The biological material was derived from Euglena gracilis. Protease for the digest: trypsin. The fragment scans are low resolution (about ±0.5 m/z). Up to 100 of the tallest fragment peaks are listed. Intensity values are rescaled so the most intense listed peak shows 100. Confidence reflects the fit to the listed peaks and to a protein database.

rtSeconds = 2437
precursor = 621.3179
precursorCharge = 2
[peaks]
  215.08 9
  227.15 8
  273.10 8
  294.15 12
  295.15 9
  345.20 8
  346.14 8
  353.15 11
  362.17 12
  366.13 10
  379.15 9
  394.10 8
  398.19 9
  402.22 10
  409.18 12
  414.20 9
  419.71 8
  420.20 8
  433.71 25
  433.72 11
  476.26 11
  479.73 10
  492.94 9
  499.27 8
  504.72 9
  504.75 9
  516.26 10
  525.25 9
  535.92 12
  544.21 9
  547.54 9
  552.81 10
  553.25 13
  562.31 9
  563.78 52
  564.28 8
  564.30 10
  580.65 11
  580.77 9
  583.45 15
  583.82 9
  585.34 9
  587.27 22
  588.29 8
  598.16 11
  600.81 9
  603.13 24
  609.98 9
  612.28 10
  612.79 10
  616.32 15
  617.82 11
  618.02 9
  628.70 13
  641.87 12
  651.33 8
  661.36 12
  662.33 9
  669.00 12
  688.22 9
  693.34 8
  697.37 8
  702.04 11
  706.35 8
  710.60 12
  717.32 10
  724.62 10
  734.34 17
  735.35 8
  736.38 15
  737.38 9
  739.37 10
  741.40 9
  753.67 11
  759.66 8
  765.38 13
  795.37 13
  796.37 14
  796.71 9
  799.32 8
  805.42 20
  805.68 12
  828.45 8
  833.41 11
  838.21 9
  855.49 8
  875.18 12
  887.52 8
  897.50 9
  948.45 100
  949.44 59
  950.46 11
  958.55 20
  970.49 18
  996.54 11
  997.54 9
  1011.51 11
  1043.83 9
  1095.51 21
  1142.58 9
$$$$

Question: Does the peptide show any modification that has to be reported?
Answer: None.

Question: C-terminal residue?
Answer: Lysine, symbol K.

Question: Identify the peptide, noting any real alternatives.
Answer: DRPFAFVDFK
Estimated probability: 99%

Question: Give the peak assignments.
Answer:
294.15  y2
409.18  y3
499.27  b4-NH3
516.26  b4
563.78  y9^2+
587.27  b5
588.29  b5 M+1
612.28  parent-H2O^2+
717.32  b6-NH3
734.34  b6
735.35  b6 M+1
833.41  b7
948.45  b8
949.44  b8 M+1
970.49  y8
1095.51  b9

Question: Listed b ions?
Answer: b4, b5, b6, b7, b8 and b9.

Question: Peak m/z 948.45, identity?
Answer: The peak at m/z 948.45 is assigned to b8, which represents the first 8 residues (DRPFAFVD), charge 1+.

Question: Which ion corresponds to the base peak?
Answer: That's b8 at m/z 948.45, in other words the first 8 residues (DRPFAFVD), charge 1+.

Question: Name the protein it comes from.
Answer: Polyadenylate-binding protein (PABP1A, A0AA51UB21), residues 226 to 235.